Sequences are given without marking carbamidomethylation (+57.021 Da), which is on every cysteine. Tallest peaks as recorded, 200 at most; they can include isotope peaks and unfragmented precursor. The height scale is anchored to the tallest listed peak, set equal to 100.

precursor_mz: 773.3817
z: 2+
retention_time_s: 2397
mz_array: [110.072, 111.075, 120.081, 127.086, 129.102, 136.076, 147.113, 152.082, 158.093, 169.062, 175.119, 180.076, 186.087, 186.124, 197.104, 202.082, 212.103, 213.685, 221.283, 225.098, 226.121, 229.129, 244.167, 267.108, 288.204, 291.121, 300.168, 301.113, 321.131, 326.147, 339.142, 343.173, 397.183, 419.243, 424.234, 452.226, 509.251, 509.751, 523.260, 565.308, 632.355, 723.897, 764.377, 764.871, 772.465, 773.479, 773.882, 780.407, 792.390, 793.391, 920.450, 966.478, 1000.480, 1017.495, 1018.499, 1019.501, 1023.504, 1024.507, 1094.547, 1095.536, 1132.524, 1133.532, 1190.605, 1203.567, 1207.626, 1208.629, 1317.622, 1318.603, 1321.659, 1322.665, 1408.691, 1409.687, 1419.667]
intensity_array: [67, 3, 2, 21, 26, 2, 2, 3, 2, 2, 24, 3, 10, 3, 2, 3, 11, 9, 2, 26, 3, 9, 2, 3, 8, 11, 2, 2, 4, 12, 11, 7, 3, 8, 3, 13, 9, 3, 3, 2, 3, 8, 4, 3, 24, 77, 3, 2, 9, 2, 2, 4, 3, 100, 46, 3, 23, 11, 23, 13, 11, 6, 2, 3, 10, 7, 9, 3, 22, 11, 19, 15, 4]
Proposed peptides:
1. HSNLAGCQIINYR [near certain]
Modified residues: only the fixed ones | Elemental formula: C65H104N22O20S | Intensity explained: 38% | Cleavages seen: 9 of 12 | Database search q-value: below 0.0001 | Protein: Clathrin heavy chain linker core motif domain-containing protein (DPMN_010658, A0A9D4N2N6) | Organism: Dreissena polymorpha | Observed mass: 1544.749 Da | Stretches of unproven order: C7-I9, N11-Y12
Fragment ions: 175.119 (y1); 565.308 (y4); 966.478 (y7); 1023.504 (y8); 1207.626 (y10); 1321.659 (y11); 1408.691 (y12); 225.098 (b2); 339.142 (b3); 452.226 (b4); 523.260 (b5); 1094.547 (b10); 158.093 (y1-NH3); 1190.605 (y10-NH3); 321.131 (b3-H2O); 197.104 (a2); 764.377 (precursor-H2O^2+); 202.082 (int(SN)); 110.072 (immonium H); 136.076 (immonium Y); 111.075 (immonium H 13C); 1024.507 (y8 13C); 1208.629 (y10 13C); 1322.665 (y11 13C); 1409.687 (y12 13C)

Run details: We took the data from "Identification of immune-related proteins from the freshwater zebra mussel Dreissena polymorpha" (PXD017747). organism=Dreissena polymorpha. Protease for the digest: trypsin. For these measurements the instrument was Q Exactive HF.